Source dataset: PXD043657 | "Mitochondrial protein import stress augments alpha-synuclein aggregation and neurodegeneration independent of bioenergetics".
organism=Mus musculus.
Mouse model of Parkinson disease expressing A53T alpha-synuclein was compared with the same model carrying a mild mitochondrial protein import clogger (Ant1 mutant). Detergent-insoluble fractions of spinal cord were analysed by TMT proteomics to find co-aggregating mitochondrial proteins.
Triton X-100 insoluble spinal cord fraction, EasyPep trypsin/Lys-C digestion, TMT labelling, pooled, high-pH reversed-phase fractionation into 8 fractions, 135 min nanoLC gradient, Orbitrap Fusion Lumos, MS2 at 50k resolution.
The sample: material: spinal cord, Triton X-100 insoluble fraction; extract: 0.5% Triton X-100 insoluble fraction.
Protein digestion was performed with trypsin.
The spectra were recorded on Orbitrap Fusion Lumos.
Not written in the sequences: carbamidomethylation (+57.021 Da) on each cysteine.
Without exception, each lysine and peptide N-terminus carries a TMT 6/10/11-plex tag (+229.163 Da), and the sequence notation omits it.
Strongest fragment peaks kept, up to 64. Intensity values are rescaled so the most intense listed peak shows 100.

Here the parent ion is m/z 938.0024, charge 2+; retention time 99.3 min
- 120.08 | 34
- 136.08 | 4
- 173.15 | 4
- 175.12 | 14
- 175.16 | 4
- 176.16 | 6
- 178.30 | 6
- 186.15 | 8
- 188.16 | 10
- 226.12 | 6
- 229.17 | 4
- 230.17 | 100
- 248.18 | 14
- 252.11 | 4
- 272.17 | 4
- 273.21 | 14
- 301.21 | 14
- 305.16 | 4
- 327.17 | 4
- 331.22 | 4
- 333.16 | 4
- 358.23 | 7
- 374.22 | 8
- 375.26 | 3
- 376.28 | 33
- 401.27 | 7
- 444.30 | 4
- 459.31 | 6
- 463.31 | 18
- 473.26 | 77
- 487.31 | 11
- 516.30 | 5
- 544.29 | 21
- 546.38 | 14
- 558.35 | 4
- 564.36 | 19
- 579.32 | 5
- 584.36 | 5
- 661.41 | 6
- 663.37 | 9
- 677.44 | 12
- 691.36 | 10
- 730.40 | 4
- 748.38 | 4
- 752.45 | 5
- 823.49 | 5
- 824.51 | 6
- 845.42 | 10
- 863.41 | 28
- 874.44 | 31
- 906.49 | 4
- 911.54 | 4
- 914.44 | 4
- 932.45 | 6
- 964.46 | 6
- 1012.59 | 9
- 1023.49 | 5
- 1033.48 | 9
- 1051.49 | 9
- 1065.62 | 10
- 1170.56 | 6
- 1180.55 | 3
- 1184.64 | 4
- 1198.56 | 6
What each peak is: y1 +K (376.28), y2 +S (463.31), y3 +T (564.36), y4 +L (677.44), y5 +F (824.51), y6 +S (911.54), y7 +T (1012.59), y9 +GD (1184.64), b1 +A (301.21), b2 +G (358.23), b3 +D (473.26), b4 +A (544.29), b5 +F (691.36), b6 +G (748.38), b7 +D (863.41), b8 +T (964.46), b9 +S (1051.49), b10 +F (1198.56), b9-H2O (1033.48), b10-H2O (1180.55), a1 (273.21), a4 (516.30), a5 (663.37), a9 (1023.49), a10 (1170.56), immonium F (120.08), tag ion (230.17)
Rank 1: AGDAFGDTSFLTSK
Probability correct: 99%
Alternative assignments: n/a
Calculated mass: 1873.9827 Da; Mass error: +4.0 ppm; Intensity explained: 65%; Backbone bonds with an ion: 13 of 13; Source protein: Cdc42 effector protein 4 (Cdc42ep4, Q9JM96); Neutral mass: 1873.990 Da; Order not shown by the fragments: none